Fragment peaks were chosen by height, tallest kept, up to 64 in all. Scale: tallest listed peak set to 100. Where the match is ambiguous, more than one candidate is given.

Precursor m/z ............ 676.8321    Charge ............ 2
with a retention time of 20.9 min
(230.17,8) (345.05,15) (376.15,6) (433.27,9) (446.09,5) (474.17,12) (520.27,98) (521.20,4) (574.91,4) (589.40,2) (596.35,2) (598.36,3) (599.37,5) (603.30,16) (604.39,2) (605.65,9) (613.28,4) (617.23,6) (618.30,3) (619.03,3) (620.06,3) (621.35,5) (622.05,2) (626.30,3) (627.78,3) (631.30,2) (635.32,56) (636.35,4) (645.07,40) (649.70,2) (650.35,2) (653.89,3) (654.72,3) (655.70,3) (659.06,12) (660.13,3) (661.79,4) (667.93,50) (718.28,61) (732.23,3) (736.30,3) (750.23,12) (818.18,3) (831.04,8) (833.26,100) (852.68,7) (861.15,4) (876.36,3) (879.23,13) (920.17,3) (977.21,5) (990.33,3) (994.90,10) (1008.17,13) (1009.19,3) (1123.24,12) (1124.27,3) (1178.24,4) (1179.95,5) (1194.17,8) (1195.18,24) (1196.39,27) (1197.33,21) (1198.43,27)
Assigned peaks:
- b1, 345.05
- y1, 376.15
- y2, 433.27
- a2, 446.09
- b2, 474.17
- y3, 520.27
- y3 iso1, 521.20
- b3, 603.30
- b3 iso1, 604.39
- y4-H2O, 617.23
- y4, 635.32
- y4 iso1, 636.35
- parent-H2O++, 667.93
- b4, 718.28
- y5-H2O, 732.23
- y5, 750.23
- b5, 833.26
- y6, 879.23
- b6, 920.17
- b7, 977.21
- y7-H2O, 990.33
Ranked matches:
1. (tmt)-DEEDDSGK(tmt): 99%
Formula: C49[13C]8H91N11[15N]2O24
Theoretical neutral mass: 1351.6509 Da
Matched intensity: 60%
Bond coverage: 7 of 7
Protein match: Heat shock protein HSP 90-beta (Hsp90ab1, P11499)
Location: 256-263

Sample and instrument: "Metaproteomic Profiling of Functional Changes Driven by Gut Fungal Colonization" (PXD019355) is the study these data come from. The biological material was derived from Mus musculus. Gnotobiotic mice were colonized with a bacterial consortium, a fungal consortium, both, or kept germ-free to study how gut fungi change the host proteome. Jejunal tissue was analysed with TMT 6-plex labelling, with several samples mixed in each run. Recorded for this sample: material: jejunal tissue. The enzyme used for digestion was trypsin. Fragmentation by CID; spectra measured on Orbitrap Fusion Lumos. Fragments were measured at unit resolution, so match them within 0.5 m/z.